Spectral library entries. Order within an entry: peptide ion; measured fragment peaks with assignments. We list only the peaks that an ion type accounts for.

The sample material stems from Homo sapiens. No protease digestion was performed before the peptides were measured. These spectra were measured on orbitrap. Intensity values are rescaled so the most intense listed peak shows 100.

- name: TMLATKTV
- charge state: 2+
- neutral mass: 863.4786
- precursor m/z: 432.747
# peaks
[201.124,3] (y2-H2O)
[205.101,100] (a2)
[219.135,6] (y2)
[233.096,30] (b2)
[283.178,8] (int(ATK-H2O))
[286.177,8] (int(LAT))
[301.188,10] (int(ATK))
[329.219,3] (y3-H2O)
[331.199,6] (int(TKT))
[346.180,3] (b3)
[347.230,19] (y3)
[402.236,11] (int(ATKT))
[414.272,5] (int(LATK))
[430.267,5] (y4-H2O)
[448.278,11] (y4)
[501.305,4] (y5-H2O)
[519.315,16] (y5)
[614.390,4] (y6-H2O)
[632.400,15] (y6)
END
Chance of being right: 99%